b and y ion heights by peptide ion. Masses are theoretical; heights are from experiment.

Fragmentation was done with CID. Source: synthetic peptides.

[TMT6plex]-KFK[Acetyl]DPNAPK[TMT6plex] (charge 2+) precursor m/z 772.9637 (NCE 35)
755.461 1000 = y5,
790.466 810 = b4,
473.328 260 = y2,
1072.599 120 = b7,
376.276 100 = y1,
544.366 60 = y3,
585.329 60 = b8++,
675.439 60 = b3,
505.334 40 = b2,
1001.562 40 = b6,
658.409 30 = y4,
870.488 30 = y6,
536.803 20 = b7++,
1040.594 20 = y7,
501.285 10 = b6++,
1187.662 10 = y8

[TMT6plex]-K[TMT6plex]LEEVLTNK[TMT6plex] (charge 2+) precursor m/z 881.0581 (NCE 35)
803.519 1000 = y5,
587.428 590 = b1,
958.597 580 = b4,
829.555 530 = b3,
1174.688 520 = y8,
591.366 400 = y3,
1057.666 390 = b5,
1170.750 380 = b6,
704.450 370 = y4,
932.561 370 = y6,
700.512 270 = b2,
376.276 250 = y1,
1061.604 250 = y7,
1385.840 230 = b8,
490.319 220 = y2,
1271.797 160 = b7,
585.879 150 = b6++,
693.424 80 = b8++,
479.802 30 = b4++,
636.402 30 = b7++,
529.337 20 = b5++

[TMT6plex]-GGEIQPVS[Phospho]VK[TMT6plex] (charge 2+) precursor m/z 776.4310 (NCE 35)
714.398 1000 = b5,
376.276 903 = y1,
475.344 484 = y2,
473.256 452 = b3,
838.464 387 = y5,
741.411 290 = y4,
586.340 258 = b4,
1079.606 258 = y7,
1176.586 194 = b9,
604.828 129 = y8++,
1077.518 129 = b8,
910.520 97 = b7,
633.339 65 = y9++,
287.192 32 = b1,
344.213 32 = b2,
642.343 32 = y3,
811.451 32 = b6

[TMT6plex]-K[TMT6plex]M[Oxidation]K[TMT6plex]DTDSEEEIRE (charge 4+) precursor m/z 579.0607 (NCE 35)
632.999 1000 = b10+++,
474.946 917 = b6+++,
546.971 583 = b8+++,
611.757 583 = y10++,
417.246 417 = y3,
402.690 333 = y6++,
891.405 333 = y7,
1107.480 167 = y9

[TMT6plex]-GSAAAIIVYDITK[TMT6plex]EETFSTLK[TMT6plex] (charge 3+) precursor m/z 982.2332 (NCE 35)
878.019 1000 = y11++,
700.419 710 = b6,
1190.662 670 = b10,
587.335 590 = b5,
813.503 590 = b7,
1010.572 570 = b15++,
912.572 420 = b8,
1066.598 420 = y14++,
925.556 390 = y6,
881.529 360 = b13++,
677.440 350 = y4,
376.276 320 = y1,
1123.140 320 = y15++,
1183.641 320 = y8,
1054.598 300 = y7,
516.298 290 = b4,
824.508 260 = y5,
935.532 260 = y12++,
821.477 240 = y10++,
1134.630 230 = b17++,
1179.682 210 = y16++,
1017.064 200 = y13++,
1061.096 200 = b16++,
1178.146 200 = b18++,
445.261 170 = b3,
489.360 170 = y2,
1285.212 170 = b20++,
1286.238 160 = y19++,
590.407 140 = y3,
1228.670 140 = b19++,
1075.635 130 = b9,
1250.719 110 = y18++,
1641.946 110 = y10,
1303.746 100 = b11,
1329.754 100 = y20++,
946.051 90 = b14++,
1540.899 90 = y9,
374.224 80 = b2,
1404.794 60 = b12,
1870.057 50 = y12,
1215.201 40 = y17++,
1755.030 40 = y11,
770.953 30 = y9++,
527.803 20 = y7++,
463.281 10 = y6++,
1762.052 10 = b13

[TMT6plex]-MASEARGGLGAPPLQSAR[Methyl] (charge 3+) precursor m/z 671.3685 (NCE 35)
682.891 1000 = y14++,
615.827 900 = b11++,
648.322 730 = b4,
782.452 570 = y7,
826.447 330 = y17++,
769.422 310 = b14++,
912.485 310 = b17++,
833.451 260 = b15++,
876.967 240 = b16++,
391.730 220 = y7++,
438.234 180 = b6++,
910.510 170 = y9,
580.308 160 = b10++,
1137.637 160 = y12,
685.399 130 = y6,
647.373 110 = y13++,
664.353 100 = b12++,
1230.646 100 = b11,
361.211 90 = b1,
790.929 90 = y16++,
519.280 80 = b3,
712.880 80 = b13++,
853.489 80 = y8,
432.248 70 = b2,
719.360 70 = b5,
588.346 50 = y5,
747.413 50 = y15++,
475.262 40 = y4,
551.797 40 = b9++,
343.203 30 = y6++,
495.255 30 = b8++,
260.172 20 = y2,
347.204 20 = y3,
466.745 20 = b7++,
512.301 20 = y10++,
1080.616 20 = y11,
189.135 10 = y1,
427.248 10 = y8++,
932.482 10 = b7,
1023.595 10 = y10